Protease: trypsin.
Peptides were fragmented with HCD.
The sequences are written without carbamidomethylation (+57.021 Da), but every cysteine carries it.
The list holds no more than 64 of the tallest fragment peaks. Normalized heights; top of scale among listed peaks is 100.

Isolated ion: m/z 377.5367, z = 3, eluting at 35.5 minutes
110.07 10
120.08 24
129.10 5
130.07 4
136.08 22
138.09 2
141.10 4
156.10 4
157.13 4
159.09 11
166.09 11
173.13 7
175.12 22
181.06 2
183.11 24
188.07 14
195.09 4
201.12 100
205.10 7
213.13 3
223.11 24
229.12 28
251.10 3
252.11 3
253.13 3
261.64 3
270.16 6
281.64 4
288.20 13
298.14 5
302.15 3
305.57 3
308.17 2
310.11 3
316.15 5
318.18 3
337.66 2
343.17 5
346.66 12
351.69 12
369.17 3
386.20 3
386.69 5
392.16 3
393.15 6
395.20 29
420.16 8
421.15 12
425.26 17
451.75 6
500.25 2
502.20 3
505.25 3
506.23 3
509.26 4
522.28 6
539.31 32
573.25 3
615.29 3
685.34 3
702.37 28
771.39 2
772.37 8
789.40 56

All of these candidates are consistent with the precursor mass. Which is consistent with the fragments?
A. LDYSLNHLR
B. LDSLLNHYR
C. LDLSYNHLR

C, namely LDLSYNHLR. b and y ions matched: 9 for A, 7 for B and 13 for C.

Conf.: 0.95
Labelled peaks:
110.07  Imm-H
136.08  Imm-Y
175.12  y1
201.12  a2
213.13  y3 2+
223.11  internal-SY-CO
229.12  b2
251.10  internal-SY
252.11  internal-NH
261.64  y4-NH3 2+
270.16  y4 2+
288.20  y2
298.14  internal-DLS-H2O
316.15  internal-DLS
343.17  y5-NH3 2+
351.69  y5 2+
386.20  y6-H2O 2+
386.69  y6-NH3 2+
395.20  y6 2+
425.26  y3
451.75  y7 2+
500.25  y8-H2O 2+
502.20  internal-SYNH
509.26  y8 2+
522.28  y4-NH3
539.31  y4
685.34  y5-NH3
702.37  y5
771.39  y6-H2O
772.37  y6-NH3
789.40  y6